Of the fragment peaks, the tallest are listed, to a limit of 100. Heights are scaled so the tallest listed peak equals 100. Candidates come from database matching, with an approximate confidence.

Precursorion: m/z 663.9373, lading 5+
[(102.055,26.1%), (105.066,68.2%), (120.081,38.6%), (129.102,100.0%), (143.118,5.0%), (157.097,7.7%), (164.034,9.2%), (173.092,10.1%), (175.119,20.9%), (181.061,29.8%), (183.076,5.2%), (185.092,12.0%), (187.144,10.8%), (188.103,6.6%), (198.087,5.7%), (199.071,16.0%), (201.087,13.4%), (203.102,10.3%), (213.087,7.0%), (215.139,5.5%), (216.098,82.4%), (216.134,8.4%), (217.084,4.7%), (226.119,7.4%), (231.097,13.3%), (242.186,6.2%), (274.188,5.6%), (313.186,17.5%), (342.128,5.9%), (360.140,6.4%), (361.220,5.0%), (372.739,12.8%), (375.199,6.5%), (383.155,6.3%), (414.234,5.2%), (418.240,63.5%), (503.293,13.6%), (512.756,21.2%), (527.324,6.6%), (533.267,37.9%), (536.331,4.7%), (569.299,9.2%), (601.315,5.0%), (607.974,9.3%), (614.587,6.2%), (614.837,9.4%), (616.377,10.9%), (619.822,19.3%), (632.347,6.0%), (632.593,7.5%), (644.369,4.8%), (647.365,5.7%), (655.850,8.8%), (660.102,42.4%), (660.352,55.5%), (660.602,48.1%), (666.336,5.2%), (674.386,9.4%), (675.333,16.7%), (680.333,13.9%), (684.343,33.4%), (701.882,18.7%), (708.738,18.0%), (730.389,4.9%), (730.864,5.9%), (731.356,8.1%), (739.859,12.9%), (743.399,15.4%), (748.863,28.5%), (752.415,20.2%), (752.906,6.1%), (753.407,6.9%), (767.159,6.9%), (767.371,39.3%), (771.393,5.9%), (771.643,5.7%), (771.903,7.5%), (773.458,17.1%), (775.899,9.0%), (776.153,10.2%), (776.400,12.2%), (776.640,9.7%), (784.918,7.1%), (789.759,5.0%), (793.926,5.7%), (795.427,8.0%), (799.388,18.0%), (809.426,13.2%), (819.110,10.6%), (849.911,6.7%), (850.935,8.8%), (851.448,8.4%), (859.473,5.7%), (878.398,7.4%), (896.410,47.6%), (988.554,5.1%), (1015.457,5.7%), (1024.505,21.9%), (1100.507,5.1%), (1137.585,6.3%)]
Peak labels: {"175.119": "y1", "274.188": "y2", "361.220": "y3", "418.240": "y4", "533.267": "y5", "680.333": "y6", "767.371": "y7", "896.410": "y8", "1024.505": "y9", "512.756": "y9(2+)", "1137.585": "y10", "569.299": "y10(2+)", "619.822": "y11(2+)", "684.343": "y12(2+)", "748.863": "y13(2+)", "799.388": "y14(2+)", "849.911": "y15(2+)", "1015.457": "y18(2+)", "1100.507": "y20(2+)", "216.098": "b2", "988.554": "b9", "809.426": "b15(2+)", "878.398": "y8-18", "675.333": "y12-18(2+)", "739.859": "y13-18(2+)", "198.087": "b2-18", "199.071": "b2-17", "383.155": "b4-17", "743.399": "b14-17(2+)", "188.103": "a2", "157.097": "internal PS-28", "185.092": "internal PS", "187.144": "internal TL-28", "203.102": "internal TT", "213.087": "internal TE-18", "215.139": "internal TL", "216.134": "internal SK", "217.084": "internal SE", "226.119": "internal QP", "231.097": "internal TE", "242.186": "internal LK", "313.186": "internal PSK", "342.128": "internal TEE-18", "360.140": "internal TEE", "414.234": "internal PSKT", "674.386": "internal PSKTLF", "102.055": "imm(E)", "120.081": "imm(F)"}
Sequences that fit:
- SQPSKTLFVKGLSEDTTEETLKESFDGSVR - 99%
Formula: C143H231N37O53; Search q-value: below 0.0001; Protein match: Nucleolin (NCL, P19338); Location: 568-597; Protein's organism: Homo sapiens; Observed mass: 3314.650 Da

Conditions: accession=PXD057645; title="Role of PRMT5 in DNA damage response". The sample was sourced from Homo sapiens. Protease: trypsin. Precursors were fragmented using HCD; instrument: Orbitrap Exploris 240.